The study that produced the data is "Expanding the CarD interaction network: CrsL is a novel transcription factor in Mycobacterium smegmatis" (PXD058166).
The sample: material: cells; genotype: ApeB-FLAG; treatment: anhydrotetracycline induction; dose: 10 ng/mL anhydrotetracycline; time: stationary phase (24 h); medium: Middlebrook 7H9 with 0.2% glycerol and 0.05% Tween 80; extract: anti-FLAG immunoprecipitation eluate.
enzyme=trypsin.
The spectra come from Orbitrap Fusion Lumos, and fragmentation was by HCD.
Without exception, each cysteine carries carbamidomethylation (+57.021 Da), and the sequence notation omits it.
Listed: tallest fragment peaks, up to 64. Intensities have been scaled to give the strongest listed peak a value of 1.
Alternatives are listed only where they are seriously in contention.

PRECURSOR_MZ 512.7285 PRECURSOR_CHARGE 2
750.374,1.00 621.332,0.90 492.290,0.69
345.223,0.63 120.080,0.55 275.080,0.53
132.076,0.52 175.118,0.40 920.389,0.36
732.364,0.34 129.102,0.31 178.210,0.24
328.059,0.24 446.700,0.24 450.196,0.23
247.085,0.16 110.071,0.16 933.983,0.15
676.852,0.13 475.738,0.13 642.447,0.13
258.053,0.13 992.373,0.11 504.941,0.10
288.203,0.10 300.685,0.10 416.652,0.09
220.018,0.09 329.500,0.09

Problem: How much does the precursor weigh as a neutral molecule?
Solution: 1023.442 Da = 2 × (m/z − 1.00728).

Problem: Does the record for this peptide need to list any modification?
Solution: No, nothing to report.

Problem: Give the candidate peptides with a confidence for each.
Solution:
- NCEEFGIR (0.99)

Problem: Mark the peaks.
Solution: 120.080 is immonium F | 175.118 is y1 | 247.085 is a2 | 258.053 is b2-NH3 | 275.080 is b2 | 288.203 is y2 | 345.223 is y3 | 446.700 is y7-H2O^2+ | 492.290 is y4 | 621.332 is y5 | 732.364 is y6-H2O | 750.374 is y6

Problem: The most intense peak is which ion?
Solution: For m/z 750.374, the assignment is y6: the last 6 residues (EEFGIR), charge 1+.

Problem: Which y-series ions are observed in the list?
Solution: y1, y2, y3, y4, y5 and y6.